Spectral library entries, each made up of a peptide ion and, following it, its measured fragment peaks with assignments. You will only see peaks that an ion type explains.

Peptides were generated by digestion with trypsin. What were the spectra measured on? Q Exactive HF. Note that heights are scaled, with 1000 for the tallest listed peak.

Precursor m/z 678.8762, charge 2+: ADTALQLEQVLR
pic 101.071 / 201 imm Q
pic 158.091 / 203 y_1-NH3
pic 175.118 / 822 y_1
pic 187.071 / 192 b_2
pic 270.107 / 460 b_3-H2O
pic 288.115 / 367 b_3
pic 288.202 / 206 y_2
pic 341.146 / 439 b_4-H2O
pic 359.155 / 235 b_4
pic 515.325 / 254 y_4
pic 644.371 / 510 y_5
pic 757.454 / 803 y_6
pic 868.489 / 273 y_7-NH3
pic 885.512 / 1000 y_7
pic 998.601 / 513 y_8
Chance of being right: 0.99

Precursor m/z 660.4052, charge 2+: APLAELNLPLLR
pic 141.102 / 524 a_2
pic 169.097 / 759 b_2
pic 175.119 / 341 y_1
pic 183.149 / 310 PL-CO internal
pic 185.128 / 67 LA internal
pic 211.143 / 312 PL internal
pic 264.168 / 125 b_3-H2O
pic 282.180 / 469 b_3
pic 325.224 / 66 a_4
pic 353.218 / 234 b_4
pic 411.223 / 219 PLAE internal
pic 481.313 / 172 y_4-NH3
pic 482.258 / 127 b_5
pic 498.338 / 522 y_4
pic 611.417 / 195 y_5
pic 624.885 / 83 y_11²⁺
pic 725.462 / 597 y_6
pic 838.552 / 618 y_7
pic 967.589 / 672 y_8
pic 1038.624 / 1000 y_9
pic 1151.705 / 430 y_10
Chance of being right: 0.99